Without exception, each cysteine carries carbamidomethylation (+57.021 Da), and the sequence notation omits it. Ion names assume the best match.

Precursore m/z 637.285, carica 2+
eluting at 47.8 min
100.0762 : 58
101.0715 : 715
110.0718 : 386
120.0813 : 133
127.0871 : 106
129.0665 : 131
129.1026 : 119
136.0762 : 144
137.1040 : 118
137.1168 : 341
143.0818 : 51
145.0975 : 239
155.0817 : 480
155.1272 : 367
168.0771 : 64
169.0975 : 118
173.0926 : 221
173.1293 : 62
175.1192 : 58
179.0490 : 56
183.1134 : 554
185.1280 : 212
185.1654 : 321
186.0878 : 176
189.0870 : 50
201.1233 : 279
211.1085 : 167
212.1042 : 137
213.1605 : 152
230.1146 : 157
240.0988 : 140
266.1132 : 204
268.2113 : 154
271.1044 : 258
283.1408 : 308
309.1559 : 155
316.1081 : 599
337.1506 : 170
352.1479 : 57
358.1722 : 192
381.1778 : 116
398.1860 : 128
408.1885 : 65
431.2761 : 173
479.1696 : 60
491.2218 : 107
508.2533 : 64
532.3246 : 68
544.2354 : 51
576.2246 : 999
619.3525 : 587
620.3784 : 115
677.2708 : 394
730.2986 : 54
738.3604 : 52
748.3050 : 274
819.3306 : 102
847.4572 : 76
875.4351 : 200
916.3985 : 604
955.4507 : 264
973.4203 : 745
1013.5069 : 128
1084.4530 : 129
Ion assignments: imm(Q) 101.0715; imm(H) 110.0718; imm(Y) 136.0762; internal-AA 143.0818; a2 145.0975; b2-H2O 155.0817; internal-PA 169.0975; b2 173.0926; y1 179.0490; internal-QG 186.0878; internal-TQ-H2O 212.1042; internal-TQ 230.1146; b3-H2O 283.1408; y2 316.1081; b4 358.1722; y3 479.1696; b6-H2O 508.2533; y4 576.2246; y5 677.2708; y6-H2O 730.2986; y6 748.3050; y8 916.3985; y9 973.4203; y10-NH3 1084.4530
Rank 1: ATQGPAATPYHC
Confidence: near certain
Formula: C54H80N16O18S
Cleavages seen: 9 of 11
Protein's organism: Homo sapiens
Observed mass: 1272.555 Da
Order not fixed by the main ion series: A1-T2, P5-A6

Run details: Taxonomy: Homo sapiens. The peptide ions were fragmented by HCD.